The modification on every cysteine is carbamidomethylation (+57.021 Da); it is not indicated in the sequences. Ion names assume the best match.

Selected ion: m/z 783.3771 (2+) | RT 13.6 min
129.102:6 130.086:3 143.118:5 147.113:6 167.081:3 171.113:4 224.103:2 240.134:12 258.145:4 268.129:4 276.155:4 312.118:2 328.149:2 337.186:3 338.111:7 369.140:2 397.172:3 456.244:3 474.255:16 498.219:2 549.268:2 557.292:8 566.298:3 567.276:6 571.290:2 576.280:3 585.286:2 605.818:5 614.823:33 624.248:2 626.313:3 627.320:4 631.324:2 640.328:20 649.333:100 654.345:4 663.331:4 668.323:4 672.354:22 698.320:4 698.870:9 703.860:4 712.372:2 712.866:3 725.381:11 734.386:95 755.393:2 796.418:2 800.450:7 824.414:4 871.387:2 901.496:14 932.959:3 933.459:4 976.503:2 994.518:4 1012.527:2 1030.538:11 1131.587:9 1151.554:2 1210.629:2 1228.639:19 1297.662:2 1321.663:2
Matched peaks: y1-H2O at 129.102, y1-NH3 at 130.086, a2 at 143.118, y1 at 147.113, b2 at 171.113, b3-H3PO4 at 240.134, y2-H2O at 258.145, y2 at 276.155, int. PTE at 328.149, b4-H3PO4 at 337.186, b3 at 338.111, y4-H2O at 456.244, y4 at 474.255, y5-H2O at 557.292, y10(2+) at 566.298, b6-H3PO4 at 567.276, y11-H2O(2+) at 605.818, y11(2+) at 614.823, y12-H3PO4(2+) at 649.333, y6-H2O at 654.345, b7-H3PO4 at 668.323, y6 at 672.354, y12(2+) at 698.320, y13-H3PO4(2+) at 698.870, parent-H3PO4(2+) at 734.386, b8-H3PO4 at 796.418, y7 at 800.450, y8 at 901.496, b10-H3PO4 at 994.518, y9-H2O at 1012.527, y9 at 1030.538, y10 at 1131.587, y11-H2O at 1210.629, y11 at 1228.639, y12-H3PO4 at 1297.662, b13-H3PO4 at 1321.663
Sequences that fit:
1. AVS[+79.9663]PTETKPTPTEK (99%)
Calculated monoisotopic mass: 1564.7386 Da
Error: +0.7 ppm
Protein: Titin (TTN, Q8WZ42)
Species: Homo sapiens
Precursor neutral mass: 1564.740 Da
Residues the ladder does not order: A1-V2, P9-T10, P11-T12

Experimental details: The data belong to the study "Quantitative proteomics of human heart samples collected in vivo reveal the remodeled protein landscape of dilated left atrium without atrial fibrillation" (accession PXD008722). Derived from Homo sapiens. Experimental condition: material: right atrium biopsy; clinical group: mitral valve regurgitation; fraction: 4. Proteolysis: trypsin. The instrument in this experiment was Q Exactive; ions were fragmented by HCD.